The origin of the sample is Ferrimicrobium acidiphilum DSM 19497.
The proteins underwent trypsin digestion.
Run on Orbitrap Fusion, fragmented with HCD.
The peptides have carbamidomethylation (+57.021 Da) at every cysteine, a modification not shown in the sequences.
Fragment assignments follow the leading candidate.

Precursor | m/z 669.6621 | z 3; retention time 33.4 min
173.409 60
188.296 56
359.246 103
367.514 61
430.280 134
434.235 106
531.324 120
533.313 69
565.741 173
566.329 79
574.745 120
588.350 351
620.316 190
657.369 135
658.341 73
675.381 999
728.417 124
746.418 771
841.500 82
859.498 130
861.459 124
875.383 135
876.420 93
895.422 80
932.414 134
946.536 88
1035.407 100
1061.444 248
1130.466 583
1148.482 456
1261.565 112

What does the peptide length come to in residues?
20 residues in total.

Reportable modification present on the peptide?
Yes. Reportable: oxidation on M6.

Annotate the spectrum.
675.38 y7, 746.42 y8, 1130.47 b11-H2O, 1148.48 b11, 588.35 y6, 1061.44 b10, 657.37 y7-H2O, 875.38 b8, 430.28 y4, 932.41 b9, 859.50 y9, 728.42 y8-H2O, 531.32 y5, 1261.57 b12, 359.25 y3, 946.54 y10, 841.50 y9-H2O

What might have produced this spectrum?
- LGLEAM(ox)DEGESLASGTALAR 99%

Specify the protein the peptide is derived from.
Glucokinase (glkA, A0A0D8FYT2), residues 159 to 178.

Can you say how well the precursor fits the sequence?
theoretical_mz=669.6615; error=+0.9 ppm.